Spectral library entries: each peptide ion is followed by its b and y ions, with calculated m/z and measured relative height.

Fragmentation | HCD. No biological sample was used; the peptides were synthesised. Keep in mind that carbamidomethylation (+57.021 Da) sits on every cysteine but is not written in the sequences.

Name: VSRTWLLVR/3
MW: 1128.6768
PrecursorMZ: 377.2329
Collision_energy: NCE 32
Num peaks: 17
175.119 47 y(1)
187.108 1 b(2)
194.139 1 y(3)²⁺
250.681 1 y(4)²⁺
274.187 28 y(2)
315.672 1 b(5)²⁺
343.209 6 b(3)
387.271 62 y(3)
444.257 8 b(4)
472.295 6 y(7)²⁺
500.355 25 y(4)
515.811 100 y(8)²⁺
630.336 18 b(5)
686.435 8 y(5)
743.420 6 b(6)
787.482 10 y(6)
856.504 4 b(7)

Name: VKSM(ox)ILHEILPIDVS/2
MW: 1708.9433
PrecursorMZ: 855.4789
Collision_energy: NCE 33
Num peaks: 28
205.118 19 y(2)
228.171 13 b(2)
315.203 2 b(3)
320.145 6 y(3)
413.236 12 b(7)²⁺
433.229 2 y(4)
462.238 4 b(4)
477.758 73 b(8)²⁺
530.282 70 y(5)
534.299 60 b(9)²⁺
568.322 4 y(10)²⁺
575.322 6 b(5)
590.842 43 b(10)²⁺
639.368 29 b(11)²⁺
643.366 12 y(6)
688.406 12 b(6)
695.910 4 b(12)²⁺
753.423 23 b(13)²⁺
825.465 17 b(7)
954.508 37 b(8)
1022.552 3 y(9)
1067.592 56 b(9)
1135.636 2 y(10)
1180.676 100 b(10)
1277.729 2 b(11)
1390.813 4 b(12)
1482.787 2 y(13)
1505.840 9 b(13)

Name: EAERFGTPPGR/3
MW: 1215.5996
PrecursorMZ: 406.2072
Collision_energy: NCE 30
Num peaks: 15
165.100 1 y(3)²⁺
175.119 20 y(1)
201.087 1 b(2)
213.627 35 y(4)²⁺
232.140 7 y(2)
329.193 100 y(3)
426.246 78 y(4)
444.246 4 y(8)²⁺
508.767 12 y(9)²⁺
527.294 4 y(5)
544.286 11 y(10)²⁺
584.315 2 y(6)
690.321 4 b(6)
731.383 1 y(7)
791.368 4 b(7)

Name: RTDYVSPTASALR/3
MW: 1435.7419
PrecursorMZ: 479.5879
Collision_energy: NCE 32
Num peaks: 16
175.119 13 y(1)
288.203 6 y(2)
358.208 35 y(7)²⁺
359.240 8 y(3)
361.677 7 b(6)²⁺
373.183 52 b(3)
401.725 3 y(8)²⁺
446.272 40 y(4)
517.309 54 y(5)
536.246 100 b(4)
618.357 56 y(6)
635.315 64 b(5)
715.410 61 y(7)
722.347 50 b(6)
802.442 17 y(8)
920.447 2 b(8)

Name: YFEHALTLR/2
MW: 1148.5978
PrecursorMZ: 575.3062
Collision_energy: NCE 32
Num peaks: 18
175.119 19 y(1)
288.203 5 y(2)
311.139 30 b(2)
355.719 87 y(6)²⁺
389.251 19 y(3)
420.240 31 y(7)²⁺
440.182 5 b(3)
493.775 49 y(8)²⁺
502.335 43 y(4)
573.372 100 y(5)
577.241 10 b(4)
648.278 11 b(5)
710.431 76 y(6)
761.362 4 b(6)
839.473 77 y(7)
862.409 2 b(7)
975.493 1 b(8)
986.542 13 y(8)

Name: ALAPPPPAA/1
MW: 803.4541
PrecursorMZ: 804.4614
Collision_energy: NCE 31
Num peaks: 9
256.166 2 b(3)
258.145 9 y(3)
353.218 2 b(4)
355.198 49 y(4)
450.271 6 b(5)
452.250 47 y(5)
547.324 2 b(6)
549.303 100 y(6)
620.340 3 y(7)